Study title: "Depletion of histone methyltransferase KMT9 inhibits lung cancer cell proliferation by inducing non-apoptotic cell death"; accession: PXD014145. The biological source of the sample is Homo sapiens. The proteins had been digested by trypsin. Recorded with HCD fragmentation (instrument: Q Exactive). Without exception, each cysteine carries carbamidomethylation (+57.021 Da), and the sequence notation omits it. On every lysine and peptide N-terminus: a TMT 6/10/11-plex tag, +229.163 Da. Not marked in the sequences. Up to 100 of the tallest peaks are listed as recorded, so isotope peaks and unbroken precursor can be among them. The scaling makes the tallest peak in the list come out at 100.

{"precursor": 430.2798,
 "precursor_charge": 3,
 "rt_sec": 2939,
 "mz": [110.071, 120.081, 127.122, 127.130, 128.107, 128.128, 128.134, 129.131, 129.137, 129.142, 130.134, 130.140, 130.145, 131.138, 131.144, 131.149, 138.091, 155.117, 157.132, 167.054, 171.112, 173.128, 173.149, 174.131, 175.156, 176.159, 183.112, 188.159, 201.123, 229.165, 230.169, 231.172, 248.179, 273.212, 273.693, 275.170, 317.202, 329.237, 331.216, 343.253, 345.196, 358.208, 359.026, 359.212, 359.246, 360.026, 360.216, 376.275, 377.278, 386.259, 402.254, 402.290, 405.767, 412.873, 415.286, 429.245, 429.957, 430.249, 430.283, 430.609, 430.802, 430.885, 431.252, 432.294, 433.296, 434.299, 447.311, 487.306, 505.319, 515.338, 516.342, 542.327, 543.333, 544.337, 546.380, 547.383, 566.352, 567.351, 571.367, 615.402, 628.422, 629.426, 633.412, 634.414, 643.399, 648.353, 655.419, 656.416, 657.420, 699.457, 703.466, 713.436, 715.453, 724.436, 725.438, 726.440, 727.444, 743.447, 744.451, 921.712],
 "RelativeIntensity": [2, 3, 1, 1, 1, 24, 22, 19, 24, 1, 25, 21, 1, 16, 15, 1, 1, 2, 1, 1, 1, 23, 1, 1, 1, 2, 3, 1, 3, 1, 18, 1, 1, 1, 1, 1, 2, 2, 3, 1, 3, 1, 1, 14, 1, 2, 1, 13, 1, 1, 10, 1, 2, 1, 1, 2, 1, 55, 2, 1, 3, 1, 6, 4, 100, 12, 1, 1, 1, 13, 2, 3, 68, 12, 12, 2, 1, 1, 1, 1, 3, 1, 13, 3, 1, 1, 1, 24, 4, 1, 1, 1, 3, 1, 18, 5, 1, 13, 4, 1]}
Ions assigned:
- 376.275: y(1)+ +K
- 433.296: y(2)+ +G
- 546.380: y(3)+ +I
- 273.693: y(3)++
- 633.412: y(4)+ +S
- 359.212: b(1)+ +E
- 543.333: b(3)+ +AL
- 656.416: b(4)+ +L
- 743.447: b(5)+ +S
- 359.246: y(1)-NH3+
- 415.286: y(2)-H2O+
- 615.402: y(4)-H2O+
- 725.438: b(5)-H2O+
- 331.216: a(1)+
- 402.254: a(2)+
- 515.338: a(3)+
- 628.422: a(4)+
- 715.453: a(5)+
- 171.112: internal IG
- 173.128: internal LS-CO
- 183.112: internal LS-H2O
- 201.123: internal LS
- 230.169: tag ion
- 127.122: reporter ion
- 127.130: reporter ion
- 128.128: reporter ion
- 128.134: reporter ion
- 129.131: reporter ion
- 129.137: reporter ion
- 129.142: reporter ion
- 130.134: reporter ion
- 130.140: reporter ion
- 130.145: reporter ion
- 131.138: reporter ion
- 131.144: reporter ion
- 131.149: reporter ion
- 174.131: internal LS-CO M+1
- 231.172: tag ion M+1
- 360.216: b(1)+ M+1
- 377.278: y(1)+ M+1
- 434.299: y(2)+ M+1
- 516.342: a(3)+ M+1
- 544.337: b(3)+ M+1
- 547.383: y(3)+ M+1
- 629.426: a(4)+ M+1
- 634.414: y(4)+ M+1
- 657.420: b(4)+ M+1
- 726.440: b(5)-H2O+ M+1
- 727.444: b(5)-H2O+ M+2
- 744.451: b(5)+ M+1
Top candidate: EALLSIGK
Confidence in the match: confident, 99%
Lower-ranked matches: n/a
PTMs: only the fixed ones
Molecular formula: C53[13C]8H107N11[15N]2O16
Mass error: +0.6 ppm
Share of listed intensity explained: 83%
Order not shown by the fragments: A2-L3